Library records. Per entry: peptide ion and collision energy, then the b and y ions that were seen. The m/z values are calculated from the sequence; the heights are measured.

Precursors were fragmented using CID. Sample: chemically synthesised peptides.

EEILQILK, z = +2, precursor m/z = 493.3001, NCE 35
147.113(5%) "y(1)"
251.173(1%) "y(4)++"
259.092(4%) "b(2)"
260.197(12%) "y(2)"
364.257(25%) "y(6)++"
372.177(3%) "b(3)"
373.281(100%) "y(3)"
428.779(5%) "y(7)++"
485.261(45%) "b(4)"
501.340(28%) "y(4)"
613.319(3%) "b(5)"
614.424(28%) "y(5)"
726.403(3%) "b(6)"
727.508(12%) "y(6)"
839.487(5%) "b(7)"
856.550(1%) "y(7)"

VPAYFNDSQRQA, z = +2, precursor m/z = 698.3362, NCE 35
197.128(1%) "b(2)"
218.114(1%) "y(2)"
268.166(5%) "b(3)"
374.215(8%) "y(3)"
431.229(6%) "b(4)"
483.225(2%) "y(8)++"
502.273(4%) "y(4)"
564.757(3%) "y(9)++"
578.297(6%) "b(5)"
589.305(32%) "y(5)"
600.276(2%) "y(10)++"
648.802(100%) "y(11)++"
653.812(27%) "b(11)++"
692.340(1%) "b(6)"
704.332(6%) "y(6)"
807.367(13%) "b(7)"
818.375(29%) "y(7)"
894.399(1%) "b(8)"
965.444(41%) "y(8)"
1022.458(2%) "b(9)"
1128.507(20%) "y(9)"
1178.559(4%) "b(10)"
1199.544(17%) "y(10)"
1296.597(2%) "y(11)"

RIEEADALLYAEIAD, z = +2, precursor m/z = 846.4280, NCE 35
270.192(1%) "b(2)"
318.166(3%) "y(3)"
393.193(1%) "b(7)++"
399.235(2%) "b(3)"
447.209(4%) "y(4)"
506.277(3%) "b(9)++"
518.246(8%) "y(5)"
528.278(4%) "b(4)"
587.809(18%) "b(10)++"
599.315(4%) "b(5)"
623.327(22%) "b(11)++"
681.309(24%) "y(6)"
687.849(100%) "b(12)++"
714.342(6%) "b(6)"
744.391(83%) "b(13)++"
779.909(67%) "b(14)++"
785.379(9%) "b(7)"
794.393(18%) "y(7)"
898.463(26%) "b(8)"
907.477(5%) "y(8)"
978.514(1%) "y(9)"
1011.547(59%) "b(9)"
1093.541(1%) "y(10)"
1164.578(1%) "y(11)"
1174.610(31%) "b(10)"
1245.647(13%) "b(11)"
1293.621(1%) "y(12)"
1374.690(22%) "b(12)"
1422.663(1%) "y(13)"
1487.774(1%) "b(13)"
1535.748(1%) "y(14)"
1558.811(1%) "b(14)"

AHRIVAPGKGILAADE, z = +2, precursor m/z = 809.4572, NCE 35
263.087(1%) "y(2)"
334.124(1%) "y(3)"
365.204(6%) "b(3)"
405.162(2%) "y(4)"
437.237(1%) "y(9)++"
465.785(1%) "b(9)++"
478.288(6%) "b(4)"
485.764(1%) "y(10)++"
494.296(2%) "b(10)++"
518.246(5%) "y(5)"
521.282(1%) "y(11)++"
550.838(4%) "b(11)++"
577.357(39%) "b(5)"
607.380(7%) "b(12)++"
627.359(2%) "y(13)++"
631.330(3%) "y(6)"
642.899(13%) "b(13)++"
648.394(83%) "b(6)"
678.417(16%) "b(14)++"
688.351(3%) "y(7)"
705.409(6%) "y(14)++"
735.931(100%) "b(15)++"
745.447(6%) "b(7)"
802.468(1%) "b(8)"
816.446(1%) "y(8)"
873.468(3%) "y(9)"
930.563(21%) "b(9)"
970.520(39%) "y(10)"
987.585(3%) "b(10)"
1041.557(15%) "y(11)"
1100.669(25%) "b(11)"
1140.626(2%) "y(12)"
1213.753(5%) "b(12)"
1253.710(3%) "y(13)"
1284.790(1%) "b(13)"
1355.827(1%) "b(14)"
1409.811(2%) "y(14)"
1470.854(1%) "b(15)"

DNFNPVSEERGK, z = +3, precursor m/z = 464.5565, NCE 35
147.113(1%) "y(1)"
180.621(1%) "y(3)++"
204.134(1%) "y(2)"
230.077(10%) "b(2)"
245.143(1%) "y(4)++"
309.664(1%) "y(5)++"
353.180(3%) "y(6)++"
360.235(3%) "y(3)"
377.146(2%) "b(3)"
402.714(1%) "y(7)++"
451.241(52%) "y(8)++"
489.278(1%) "y(4)"
491.188(1%) "b(4)"
508.262(23%) "y(9)++"
581.796(100%) "y(10)++"
588.241(1%) "b(5)"
594.768(1%) "b(10)++"
618.321(1%) "y(5)"
623.278(1%) "b(11)++"
638.818(2%) "y(11)++"
687.310(1%) "b(6)"
705.353(1%) "y(6)"
774.342(1%) "b(7)"
804.421(1%) "y(7)"
901.474(1%) "y(8)"
903.384(1%) "b(8)"
1015.517(1%) "y(9)"
1032.427(1%) "b(9)"

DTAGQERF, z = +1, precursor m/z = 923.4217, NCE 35
322.187(4%) "y(2)"
345.140(1%) "b(4)"
451.230(1%) "y(3)"
473.199(1%) "b(5)"
579.289(1%) "y(4)"
602.242(2%) "b(6)"
636.310(2%) "y(5)"
707.347(3%) "y(6)"
758.343(7%) "b(7)"
808.395(100%) "y(7)"

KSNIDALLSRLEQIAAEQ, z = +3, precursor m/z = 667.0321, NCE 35
216.134(1%) "b(2)"
222.134(1%) "b(4)++"
276.119(7%) "y(2)"
315.166(1%) "b(6)++"
330.177(1%) "b(3)"
347.156(8%) "y(3)"
371.708(1%) "b(7)++"
418.193(11%) "y(4)"
428.250(1%) "b(8)++"
443.261(1%) "b(4)"
471.766(1%) "b(9)++"
529.285(1%) "y(9)++"
531.277(6%) "y(5)"
549.817(1%) "b(10)++"
558.288(1%) "b(5)"
572.801(1%) "y(10)++"
606.359(3%) "b(11)++"
629.325(1%) "b(6)"
629.344(1%) "y(11)++"
659.336(1%) "y(6)"
670.880(1%) "b(12)++"
685.886(1%) "y(12)++"
721.404(1%) "y(13)++"
734.910(14%) "b(13)++"
742.409(1%) "b(7)"
778.918(1%) "y(14)++"
788.378(1%) "y(7)"
791.452(40%) "b(14)++"
826.970(56%) "b(15)++"
835.460(1%) "y(15)++"
855.493(1%) "b(8)"
862.489(73%) "b(16)++"
892.481(1%) "y(16)++"
901.463(1%) "y(8)"
927.010(100%) "b(17)++"
935.997(1%) "y(17)++"
942.525(1%) "b(9)"
1057.564(1%) "y(9)"
1098.627(1%) "b(10)"
1144.596(1%) "y(10)"
1211.711(1%) "b(11)"
1257.680(1%) "y(11)"
1340.753(1%) "b(12)"
1370.764(1%) "y(12)"

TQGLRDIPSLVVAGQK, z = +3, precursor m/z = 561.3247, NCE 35
202.119(1%) "y(4)++"
230.114(10%) "b(2)"
251.653(2%) "y(5)++"
275.171(1%) "y(2)"
287.135(1%) "b(3)"
301.187(2%) "y(6)++"
332.193(17%) "y(3)"
336.177(5%) "b(6)++"
357.729(6%) "y(7)++"
392.719(24%) "b(7)++"
403.230(22%) "y(4)"
441.246(10%) "b(8)++"
449.771(93%) "y(9)++"
484.762(19%) "b(9)++"
502.298(49%) "y(5)"
506.314(1%) "y(10)++"
541.304(37%) "b(10)++"
556.320(11%) "b(5)"
590.838(41%) "b(11)++"
601.367(36%) "y(6)"
640.372(21%) "b(12)++"
641.878(5%) "y(12)++"
671.347(6%) "b(6)"
675.891(18%) "b(13)++"
698.420(8%) "y(13)++"
714.451(9%) "y(7)"
726.930(88%) "y(14)++"
768.431(17%) "b(15)++"
784.431(100%) "b(7)"
801.483(8%) "y(8)"
881.484(5%) "b(8)"
898.536(36%) "y(9)"
968.516(8%) "b(9)"
1011.620(1%) "y(10)"
1081.600(2%) "b(10)"
1126.647(1%) "y(11)"
1180.668(1%) "b(11)"

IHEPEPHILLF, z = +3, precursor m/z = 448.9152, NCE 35
126.079(1%) "b(2)++"
166.086(20%) "y(1)"
190.600(1%) "b(3)++"
239.126(2%) "b(4)++"
251.150(1%) "b(2)"
279.170(9%) "y(2)"
352.174(2%) "b(6)++"
370.229(1%) "y(6)++"
380.193(1%) "b(3)"
392.254(6%) "y(3)"
434.750(5%) "y(7)++"
477.246(1%) "b(4)"
483.276(1%) "y(8)++"
505.338(1%) "y(4)"
533.788(22%) "b(9)++"
547.798(1%) "y(9)++"
590.330(100%) "b(10)++"
606.288(1%) "b(5)"
616.327(1%) "y(10)++"
642.397(1%) "y(5)"
739.450(1%) "y(6)"
840.400(1%) "b(7)"
868.493(1%) "y(7)"
953.484(1%) "b(8)"
1066.568(1%) "b(9)"

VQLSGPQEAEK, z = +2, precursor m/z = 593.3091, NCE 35
228.134(39%) "b(2)"
276.155(1%) "y(2)"
341.218(23%) "b(3)"
347.193(3%) "y(3)"
351.177(1%) "y(6)++"
379.688(1%) "y(7)++"
423.204(1%) "y(8)++"
428.250(11%) "b(4)"
476.235(2%) "y(4)"
479.746(4%) "y(9)++"
485.272(4%) "b(5)"
543.775(3%) "y(10)++"
582.325(1%) "b(6)"
604.294(1%) "y(5)"
701.346(11%) "y(6)"
710.383(1%) "b(7)"
758.368(31%) "y(7)"
839.426(3%) "b(8)"
845.400(70%) "y(8)"
910.463(2%) "b(9)"
958.484(100%) "y(9)"
1039.505(6%) "b(10)"
1086.543(1%) "y(10)"